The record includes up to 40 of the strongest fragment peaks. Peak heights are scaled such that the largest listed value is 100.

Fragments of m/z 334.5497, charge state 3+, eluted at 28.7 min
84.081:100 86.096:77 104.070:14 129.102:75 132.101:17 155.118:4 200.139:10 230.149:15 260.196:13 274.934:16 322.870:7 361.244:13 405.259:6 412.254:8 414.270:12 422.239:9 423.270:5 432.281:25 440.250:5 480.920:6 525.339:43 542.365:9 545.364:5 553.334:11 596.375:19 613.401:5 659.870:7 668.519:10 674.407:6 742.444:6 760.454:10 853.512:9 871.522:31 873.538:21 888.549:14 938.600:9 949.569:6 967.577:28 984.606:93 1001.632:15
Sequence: KAKELATKL
Assignment confidence: 0.99
Next best: none
Modified residues: none
Elemental formula: C45H84N12O13
Precursor mass error: -0.8 ppm
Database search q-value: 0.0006
From protein: Large ribosomal subunit protein eL8 (RPL7A, P62424)
Location: 257-265
Species: Homo sapiens
Fragment annotation:
84.081 100 imm. K-NH3
86.096 77 imm. L/I
104.070 14 none
129.102 75 none
132.101 17 y1
155.118 4 none
200.139 10 b2
230.149 15 none
260.196 13 y2
274.934 16 none
322.870 7 none
361.244 13 y3
405.259 6 none
412.254 8 none
414.270 12 y4-H2O
422.239 9 none
423.270 5 none
432.281 25 y4
440.250 5 b4-NH3
480.920 6 none
525.339 43 none
542.365 9 none
545.364 5 y5
553.334 11 b5-NH3
596.375 19 none
613.401 5 none
659.870 7 none
668.519 10 none
674.407 6 y6
742.444 6 b7
760.454 10 none
853.512 9 b8-NH3
871.522 31 none
873.538 21 y8
888.549 14 none
938.600 9 none
949.569 6 none
967.577 28 none
984.606 93 none
1001.632 15 parent

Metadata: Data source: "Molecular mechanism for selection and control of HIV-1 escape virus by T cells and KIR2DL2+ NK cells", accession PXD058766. Organisms in this study: Homo sapiens and Human immunodeficiency virus 1. Sample details: strain: CD4.221-C*12:02; material: B lymphoblastoid cells; treatment: HIV-1 NL4-3 infection; genotype: virus wild type; time: 3 days post infection; extract: HLA class I peptides (W6/32 immunoprecipitation); fraction: odd fraction pool. A protease was not used on the sample before the peptides were measured. Instrument | Q Exactive HF.